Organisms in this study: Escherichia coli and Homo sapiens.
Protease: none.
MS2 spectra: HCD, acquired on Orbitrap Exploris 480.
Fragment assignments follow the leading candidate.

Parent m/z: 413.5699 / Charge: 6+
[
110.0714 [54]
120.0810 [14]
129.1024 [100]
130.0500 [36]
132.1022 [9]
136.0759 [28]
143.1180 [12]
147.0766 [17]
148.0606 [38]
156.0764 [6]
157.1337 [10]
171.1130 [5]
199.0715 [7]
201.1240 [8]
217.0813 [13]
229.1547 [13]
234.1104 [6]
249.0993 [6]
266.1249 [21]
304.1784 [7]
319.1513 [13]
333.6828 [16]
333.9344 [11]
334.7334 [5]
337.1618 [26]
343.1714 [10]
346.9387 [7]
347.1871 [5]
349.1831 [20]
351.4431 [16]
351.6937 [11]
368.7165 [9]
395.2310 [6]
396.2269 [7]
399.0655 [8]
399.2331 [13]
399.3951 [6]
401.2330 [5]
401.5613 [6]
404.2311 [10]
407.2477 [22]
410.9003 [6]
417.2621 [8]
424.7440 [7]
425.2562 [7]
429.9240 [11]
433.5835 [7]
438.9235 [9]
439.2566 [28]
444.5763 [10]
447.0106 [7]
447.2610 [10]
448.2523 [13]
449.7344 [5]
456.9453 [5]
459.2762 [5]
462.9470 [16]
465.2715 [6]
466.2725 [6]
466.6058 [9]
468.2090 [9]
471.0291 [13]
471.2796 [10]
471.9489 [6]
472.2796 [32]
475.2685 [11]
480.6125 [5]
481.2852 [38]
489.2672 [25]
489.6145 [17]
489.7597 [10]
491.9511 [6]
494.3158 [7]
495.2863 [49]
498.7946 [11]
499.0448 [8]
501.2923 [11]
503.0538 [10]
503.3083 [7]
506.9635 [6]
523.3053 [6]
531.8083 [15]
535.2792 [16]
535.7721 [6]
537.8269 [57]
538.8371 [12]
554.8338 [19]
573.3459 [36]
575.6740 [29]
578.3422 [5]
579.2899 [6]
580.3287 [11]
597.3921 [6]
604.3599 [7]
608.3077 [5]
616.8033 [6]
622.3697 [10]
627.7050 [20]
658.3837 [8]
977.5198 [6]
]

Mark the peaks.
537.8269 (y(9)^2+) | 110.0714 (imm. H) | 481.2852 (y(8)^2+) | 573.3459 (y(10)^2+) | 472.2796 (y(8)-H2O^2+) | 575.6740 (y(15)^3+) | 337.1618 (b(3)) | 266.1249 (b(2)) | 627.7050 (y(17)^3+) | 349.1831 (y(3)) | 319.1513 (b(3)-H2O) | 448.2523 (y(4)) | 444.5763 (b(12)^3+) | 424.7440 (y(7)^2+) | 579.2899 (y(5)) | 249.0993 (b(2)-NH3) | 401.2330 (RIM internal)

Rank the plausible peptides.
HQAMKGVGTRHKALIRIMVSRS
Match probability: 99%

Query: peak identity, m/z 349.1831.
m/z 349.1831 is y(3): the last 3 residues (SRS), charge 1+.

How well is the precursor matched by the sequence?
The calculated m/z equals 413.5705; accordingly, the error equals -1.4 ppm.

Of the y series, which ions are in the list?
y3, y4, y5, y7, y8, y9, y10, y15 and y17.